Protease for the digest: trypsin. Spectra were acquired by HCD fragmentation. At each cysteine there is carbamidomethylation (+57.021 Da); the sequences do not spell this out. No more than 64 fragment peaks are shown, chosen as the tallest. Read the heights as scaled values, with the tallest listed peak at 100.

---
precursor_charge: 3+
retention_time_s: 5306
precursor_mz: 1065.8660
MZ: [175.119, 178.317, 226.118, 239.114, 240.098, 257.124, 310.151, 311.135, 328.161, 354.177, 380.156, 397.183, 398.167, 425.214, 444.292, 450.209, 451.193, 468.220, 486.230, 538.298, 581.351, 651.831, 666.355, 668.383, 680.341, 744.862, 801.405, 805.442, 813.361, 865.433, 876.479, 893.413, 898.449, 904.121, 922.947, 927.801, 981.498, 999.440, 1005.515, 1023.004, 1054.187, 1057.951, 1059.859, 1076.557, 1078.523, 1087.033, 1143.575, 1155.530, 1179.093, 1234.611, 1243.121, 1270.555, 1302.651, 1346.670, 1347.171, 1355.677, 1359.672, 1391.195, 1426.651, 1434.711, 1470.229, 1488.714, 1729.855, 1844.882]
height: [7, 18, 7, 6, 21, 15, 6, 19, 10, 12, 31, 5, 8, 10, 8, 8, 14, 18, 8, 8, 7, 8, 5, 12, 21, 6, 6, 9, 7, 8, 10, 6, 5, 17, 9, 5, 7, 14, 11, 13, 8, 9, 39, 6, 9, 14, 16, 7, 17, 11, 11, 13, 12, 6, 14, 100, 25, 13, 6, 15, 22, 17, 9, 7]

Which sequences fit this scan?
{"QQASAPQQAIQTVDQLEGPEAEAHSHGVLR": "secure"}

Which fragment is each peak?
| m/z | ion |
|---|---|
| 175.119 | y(1) |
| 444.292 | y(4) |
| 581.351 | y(5) |
| 668.383 | y(6) |
| 805.442 | y(7) |
| 876.479 | y(8) |
| 1005.515 | y(9) |
| 1076.557 | y(10) |
| 1302.651 | y(12) |
| 651.831 | y(12)^2 |
| 1359.672 | y(13) |
| 680.341 | y(13)^2 |
| 1488.714 | y(14) |
| 744.862 | y(14)^2 |
| 801.405 | y(15)^2 |
| 1729.855 | y(16) |
| 865.433 | y(16)^2 |
| 1844.882 | y(17) |
| 922.947 | y(17)^2 |
| 1023.004 | y(19)^2 |
| 1087.033 | y(20)^2 |
| 1143.575 | y(21)^2 |
| 1179.093 | y(22)^2 |
| 1243.121 | y(23)^2 |
| 1355.677 | y(25)^2 |
| 1391.195 | y(26)^2 |
| 1434.711 | y(27)^2 |
| 1470.229 | y(28)^2 |
| 257.124 | b(2) |
| 328.161 | b(3) |
| 486.230 | b(5) |
| 1078.523 | y(20)-NH3^2 |
| 1346.670 | y(25)-H2O^2 |
| 1347.171 | y(25)-NH3^2 |
| 239.114 | b(2)-H2O |
| 240.098 | b(2)-NH3 |
| 310.151 | b(3)-H2O |
| 311.135 | b(3)-NH3 |
| 397.183 | b(4)-H2O |
| 398.167 | b(4)-NH3 |
| 468.220 | b(5)-H2O |
| 893.413 | b(9)-NH3 |
| 1234.611 | b(12)-H2O |
| 1059.859 | p-H2O^3 |
| 226.118 | PQ internal |
| 354.177 | PQQ internal |
| 425.214 | APQQ internal |
| 538.298 | PQQAI internal |
| 666.355 | PQQAIQ internal |